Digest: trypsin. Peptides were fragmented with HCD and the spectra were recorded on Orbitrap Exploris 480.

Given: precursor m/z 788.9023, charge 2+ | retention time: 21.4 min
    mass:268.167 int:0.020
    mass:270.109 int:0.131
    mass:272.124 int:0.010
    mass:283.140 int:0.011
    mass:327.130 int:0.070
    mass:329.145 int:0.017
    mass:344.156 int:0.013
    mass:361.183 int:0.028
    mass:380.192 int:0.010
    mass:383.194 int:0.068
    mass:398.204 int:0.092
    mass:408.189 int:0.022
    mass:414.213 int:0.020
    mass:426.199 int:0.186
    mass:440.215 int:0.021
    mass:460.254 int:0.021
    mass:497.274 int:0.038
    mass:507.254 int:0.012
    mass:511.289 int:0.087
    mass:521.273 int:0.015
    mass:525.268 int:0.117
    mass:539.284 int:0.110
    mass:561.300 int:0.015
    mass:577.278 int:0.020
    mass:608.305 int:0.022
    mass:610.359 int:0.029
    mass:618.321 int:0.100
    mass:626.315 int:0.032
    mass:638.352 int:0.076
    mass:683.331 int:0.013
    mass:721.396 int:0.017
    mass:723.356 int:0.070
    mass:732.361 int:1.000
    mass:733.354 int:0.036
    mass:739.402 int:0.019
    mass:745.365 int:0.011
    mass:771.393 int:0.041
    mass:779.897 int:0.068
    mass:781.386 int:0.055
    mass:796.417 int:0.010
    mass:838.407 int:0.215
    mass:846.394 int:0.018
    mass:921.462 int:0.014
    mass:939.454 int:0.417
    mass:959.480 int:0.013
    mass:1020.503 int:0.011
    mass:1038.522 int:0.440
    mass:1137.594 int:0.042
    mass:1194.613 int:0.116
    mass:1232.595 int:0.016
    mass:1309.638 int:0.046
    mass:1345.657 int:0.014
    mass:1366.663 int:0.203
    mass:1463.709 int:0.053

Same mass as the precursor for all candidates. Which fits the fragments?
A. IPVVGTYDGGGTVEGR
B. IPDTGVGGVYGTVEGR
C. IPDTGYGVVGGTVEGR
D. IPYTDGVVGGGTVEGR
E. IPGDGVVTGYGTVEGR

Choice E (IPGDGVVTGYGTVEGR). Per candidate, the matched b and y ions number 9 for A, 12 for B, 10 for C, 9 for D and 23 for E.

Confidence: 99%
Fragment ions: {"b3": 268.167, "internal-PGD": 270.109, "internal-DGV": 272.124, "internal-PGDG": 327.130, "internal-GDGV": 329.145, "y3-NH3": 344.156, "y3": 361.183, "b4": 383.194, "internal-PGDGV": 426.199, "b5": 440.215, "y4": 460.254, "a6": 511.289, "b6-H2O": 521.273, "internal-PGDGVV": 525.268, "b6": 539.284, "y5": 561.300, "a7": 610.359, "y6": 618.321, "b7": 638.352, "b8-H2O": 721.396, "y15-H2O++": 723.356, "y15++": 732.361, "b8": 739.402, "prec-H2O++": 779.897, "y7": 781.386, "b9": 796.417, "y8": 838.407, "y9": 939.454, "b10": 959.480, "y10-H2O": 1020.503, "y10": 1038.522, "y11": 1137.594, "y12": 1194.613, "y13": 1309.638, "b14": 1345.657, "y14": 1366.663, "y15": 1463.709}